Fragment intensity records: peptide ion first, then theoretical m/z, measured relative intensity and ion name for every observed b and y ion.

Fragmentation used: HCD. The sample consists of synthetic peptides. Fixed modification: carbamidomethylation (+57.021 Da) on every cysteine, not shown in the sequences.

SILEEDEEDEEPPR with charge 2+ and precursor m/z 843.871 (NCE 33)
175.119 170 y_1
201.123 569 b_2
272.172 90 y_2
314.207 170 b_3
369.224 999 y_3
443.250 60 b_4
498.267 150 y_4
572.293 10 b_5
627.310 170 y_5
742.337 210 y_6
871.379 200 y_7
1000.422 200 y_8
1115.449 320 y_9
1244.491 370 y_10
1373.534 300 y_11
1486.618 170 y_12

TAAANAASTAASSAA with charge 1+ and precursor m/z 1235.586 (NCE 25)
500.246 280 b_6
571.283 400 b_7
658.315 320 b_8
665.310 290 y_8
736.347 250 y_9
759.363 250 b_9
830.400 999 b_10
901.437 919 b_11
988.469 509 b_12
1075.501 320 b_13
1146.539 470 b_14

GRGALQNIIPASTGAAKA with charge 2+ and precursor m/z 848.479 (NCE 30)
214.130 20 b_2
218.150 300 y_2
289.187 150 y_3
342.188 20 b_4
360.224 30 y_4
417.246 80 y_5
455.272 20 b_5
462.275 40 b_9(2+)
510.801 20 b_10(2+)
518.293 70 y_6
546.320 10 b_11(2+)
583.331 30 b_6
589.836 20 b_12(2+)
605.325 70 y_7
668.870 40 b_14(2+)
676.362 20 y_8
697.374 60 b_7
704.389 50 b_15(2+)
739.907 30 b_16(2+)
773.415 559 y_9
803.955 40 b_17(2+)
810.458 200 b_8
886.499 80 y_10
923.542 999 b_9
1091.632 90 b_11
1113.626 20 y_12
1178.664 80 b_12
1241.685 10 y_13
1279.712 40 b_13
1336.733 60 b_14
1407.770 170 b_15
1478.807 250 b_16

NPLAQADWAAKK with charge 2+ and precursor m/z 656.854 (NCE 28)
147.113 190 y_1
212.103 310 b_2
275.208 130 y_2
325.187 589 b_3
346.245 90 y_3
396.224 320 b_4
417.282 80 y_4
459.246 30 y_8(2+)
494.764 80 y_9(2+)
524.283 100 b_5
551.306 280 y_10(2+)
595.320 70 b_6
599.833 979 y_11(2+)
603.361 240 y_5
710.347 110 b_7
718.388 170 y_6
789.425 370 y_7
896.426 20 b_8
917.484 539 y_8
967.463 70 b_9
988.521 999 y_9
1038.500 50 b_10
1101.605 230 y_10

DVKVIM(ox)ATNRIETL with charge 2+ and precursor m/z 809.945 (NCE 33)
132.102 50 y_1
215.103 110 b_2
233.150 130 y_2
343.198 290 b_3
442.266 999 b_4
555.350 190 b_5
572.811 120 b_10(2+)
589.316 20 y_10(2+)
629.353 70 b_11(2+)
631.377 70 y_5
693.874 220 b_12(2+)
702.385 40 b_6
702.898 390 y_12(2+)
744.398 90 b_13(2+)
745.420 140 y_6
752.432 110 y_13(2+)
846.468 290 y_7
874.470 20 b_8
917.505 460 y_8
1064.541 450 y_9
1144.614 20 b_10
1177.625 589 y_10
1276.693 270 y_11
1386.741 10 b_12
1404.788 20 y_12